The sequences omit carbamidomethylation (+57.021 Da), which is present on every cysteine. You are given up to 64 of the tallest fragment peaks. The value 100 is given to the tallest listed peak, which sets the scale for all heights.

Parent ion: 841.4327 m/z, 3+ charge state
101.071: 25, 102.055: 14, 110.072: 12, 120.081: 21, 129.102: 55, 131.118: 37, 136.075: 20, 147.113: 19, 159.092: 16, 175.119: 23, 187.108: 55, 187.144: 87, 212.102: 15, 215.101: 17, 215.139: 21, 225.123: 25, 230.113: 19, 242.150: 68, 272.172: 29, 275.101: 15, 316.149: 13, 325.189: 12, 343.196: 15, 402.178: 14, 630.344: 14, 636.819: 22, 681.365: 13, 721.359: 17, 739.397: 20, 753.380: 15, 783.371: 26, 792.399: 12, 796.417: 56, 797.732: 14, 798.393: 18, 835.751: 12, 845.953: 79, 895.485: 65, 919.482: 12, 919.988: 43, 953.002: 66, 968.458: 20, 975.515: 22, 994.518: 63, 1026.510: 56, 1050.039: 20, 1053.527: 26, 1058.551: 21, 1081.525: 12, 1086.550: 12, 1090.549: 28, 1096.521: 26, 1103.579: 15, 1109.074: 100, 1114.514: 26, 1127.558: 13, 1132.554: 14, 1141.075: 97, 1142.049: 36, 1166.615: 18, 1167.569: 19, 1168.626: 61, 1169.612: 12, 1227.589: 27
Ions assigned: y(1)+ = 175.119, y(12)++ = 630.344, y(14)++ = 739.397, y(15)++ = 796.417, y(16)++ = 845.953, y(17)++ = 895.485, y(18)++ = 953.002, y(19)++ = 1026.510, y(20)++ = 1090.549, y(21)++ = 1141.075, b(2)+ = 242.150, b(3)+ = 343.196, y(19)-CH4SO++ = 994.518, y(20)-CH4SO++ = 1058.551, y(21)-CH4SO++ = 1109.074, y(21)-NH3++ = 1132.554, b(2)-NH3+ = 225.123, b(3)-H2O+ = 325.189, prec-NH3+++ = 835.751, immonium Q = 101.071, immonium F = 120.081
Interpretation: IQTQM[+15.9949]DVVNAFQSGSSIQGALRR (prob. 90%)
Bonds covered: 10 of 22; Protein match: ATPase, Ca++ transporting, plasma membrane 1 (Atp2b1, A0A1W2P772); Location: 182-204; Taxon: Mus musculus

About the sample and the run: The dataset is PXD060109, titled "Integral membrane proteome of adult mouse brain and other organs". Sampled organism(s): Mus musculus. Sample details: genotype: wild type; material: forebrain; extract: integral membrane fraction (carbonate-extracted); time: adult. Cleavage enzyme: trypsin.